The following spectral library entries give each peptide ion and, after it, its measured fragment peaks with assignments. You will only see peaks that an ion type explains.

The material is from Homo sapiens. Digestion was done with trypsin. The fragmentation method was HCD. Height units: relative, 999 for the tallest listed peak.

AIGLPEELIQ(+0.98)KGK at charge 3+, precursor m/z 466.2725
129.1022(124)(y(1)-H2O) 130.0861(36)(y(1)-NH3) 143.1180(317)(internal IG-CO) 147.1131(49)(y(1))
157.1337(999)(a(2)) 171.1130(74)(internal IG) 185.1285(185)(b(2)) 186.1238(28)(y(2)-H2O)
199.1078(258)(internal PE-CO) 204.1344(148)(y(2)) 215.1391(49)(internal EL-CO) 227.1027(300)(internal PE)
242.1499(198)(b(3)) 243.1343(47)(internal EL) 258.1443(29)(internal Q(+0.98)K) 259.0916(37)(internal EE)
314.2184(40)(y(3)-H2O) 332.2292(199)(y(3)) 356.1451(242)(internal PEE) 356.2194(30)(internal ELI)
372.1770(49)(internal EEL) 443.2606(64)(y(4)-H2O) 461.2711(162)(y(4)) 469.2284(194)(internal LPEE)
485.2585(27)(internal EELI) 512.7884(51)(y(9)-H2O++) 521.7927(483)(y(9)++) 574.3557(147)(y(5))
582.3131(56)(internal PEELI) 606.8447(44)(y(11)++) 607.3463(48)(y(11)++ isotope) 687.4396(130)(y(6))
711.3531(35)(internal PEELIQ(+0.98)) 798.4730(55)(y(7)-H2O) 816.4827(255)(y(7)) 927.5123(43)(y(8)-H2O)
945.5256(227)(y(8)) 1042.5806(150)(y(9))
Estimated confidence: 99%

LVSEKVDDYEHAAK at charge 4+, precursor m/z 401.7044
102.0555(617)(immonium E) 110.0717(524)(immonium H) 129.1026(999)(y(1)-H2O) 130.0862(171)(y(1)-NH3)
136.0760(382)(immonium Y) 147.1133(154)(y(1)) 185.1649(595)(a(2)) 201.1232(218)(y(2)-NH3)
289.1877(94)(y(3)) 359.6782(55)(y(6)++) 417.1940(58)(y(7)++) 426.2431(262)(y(4))
458.2281(67)(internal KVDD) 464.5499(62)(y(12)+++) 588.2963(267)(y(10)++) 696.3243(93)(y(12)++)
718.3569(59)(y(6)) 948.4020(199)(y(8)) 1047.4749(87)(y(9))
Estimated confidence: 99%

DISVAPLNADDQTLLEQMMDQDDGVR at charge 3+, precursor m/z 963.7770
101.0710(177)(immonium Q) 141.1019(201)(internal AP-CO) 169.0972(307)(internal AP) 171.1118(112)(internal VA)
175.1186(701)(y(1)) 187.0710(110)(internal AD) 187.1071(165)(internal SV) 201.1227(999)(a(2))
211.1433(111)(internal PL) 229.1182(685)(b(2)) 258.1079(121)(internal EQ) 258.1437(195)(internal SVA)
298.1392(861)(b(3)-H2O) 316.1496(500)(b(3)) 325.1868(128)(internal PLN) 331.2073(639)(y(3))
371.1914(106)(internal LEQ) 397.2069(877)(b(4)-H2O) 415.2179(209)(b(4)) 446.2344(155)(y(4))
468.2451(149)(b(5)-H2O) 486.2543(639)(b(5)) 689.3187(582)(y(6)) 804.3431(230)(y(7))
935.3830(679)(y(8)) 1066.4205(571)(y(9)) 1322.6199(125)(b(13)-H2O) 1323.5146(540)(y(11))
1436.5994(232)(y(12))
Estimated confidence: 99%

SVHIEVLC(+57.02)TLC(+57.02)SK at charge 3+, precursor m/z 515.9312
110.0716(415)(immonium H) 129.1025(284)(y(1)-H2O) 133.0432(431)(immonium C(cam)) 147.1128(133)(y(1))
159.1132(55)(a(2)) 234.1452(168)(y(2)) 304.6589(51)(y(5)++) 324.1669(210)(b(3))
384.6716(63)(y(6)++) 394.1742(289)(y(3)) 437.2512(58)(b(4)) 479.2627(54)(internal VHIE)
507.2588(251)(y(4)) 566.2929(530)(b(5)) 608.3075(540)(y(5)) 637.3695(165)(a(6))
665.3595(999)(b(6)) 768.3351(641)(y(6)) 778.4432(181)(b(7))
Estimated confidence: 99%